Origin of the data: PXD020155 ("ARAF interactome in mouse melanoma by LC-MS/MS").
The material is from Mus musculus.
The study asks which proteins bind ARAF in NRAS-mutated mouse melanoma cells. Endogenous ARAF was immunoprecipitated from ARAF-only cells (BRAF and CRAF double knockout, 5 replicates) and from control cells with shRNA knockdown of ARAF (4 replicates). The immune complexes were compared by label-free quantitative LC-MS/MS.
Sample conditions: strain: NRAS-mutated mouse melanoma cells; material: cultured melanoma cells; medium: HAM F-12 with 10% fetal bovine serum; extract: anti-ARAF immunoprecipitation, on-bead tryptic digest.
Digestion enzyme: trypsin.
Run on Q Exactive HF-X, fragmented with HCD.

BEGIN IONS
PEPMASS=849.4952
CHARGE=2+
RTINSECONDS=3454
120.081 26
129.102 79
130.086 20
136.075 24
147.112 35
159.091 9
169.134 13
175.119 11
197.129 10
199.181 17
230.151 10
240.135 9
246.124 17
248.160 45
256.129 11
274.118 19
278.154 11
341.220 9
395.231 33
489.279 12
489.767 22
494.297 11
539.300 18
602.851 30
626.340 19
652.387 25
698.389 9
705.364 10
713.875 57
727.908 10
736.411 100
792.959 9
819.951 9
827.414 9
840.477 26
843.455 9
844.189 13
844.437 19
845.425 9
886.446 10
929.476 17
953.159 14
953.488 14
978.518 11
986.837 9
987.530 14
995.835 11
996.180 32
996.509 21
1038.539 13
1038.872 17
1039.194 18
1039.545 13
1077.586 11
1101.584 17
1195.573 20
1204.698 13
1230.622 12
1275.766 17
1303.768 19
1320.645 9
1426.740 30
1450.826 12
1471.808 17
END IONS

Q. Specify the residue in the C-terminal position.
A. Residue: lysine (K).

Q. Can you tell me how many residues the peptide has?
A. The peptide has 15 residues.

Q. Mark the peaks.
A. y(1) +K (147.112), y(2) +T (248.160), y(3) +F (395.231), y(4) +V (494.297), y(6) +GF (698.389), y(13) (1471.808), y(13)++ (736.411), y(14)++ +L (792.959), b(11) (1204.698), b(11)++ (602.851), b(12) +V (1303.768), b(12)++ (652.387), b(13) +F (1450.826), y(1)-H2O (129.102), y(1)-NH3 (130.086), y(2)-H2O (230.151), y(13)-NH3++ (727.908), a(2) (199.181), a(12) (1275.766), F immonium (120.081)

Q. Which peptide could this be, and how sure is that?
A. LLPHIRGNVGFVFTK, confident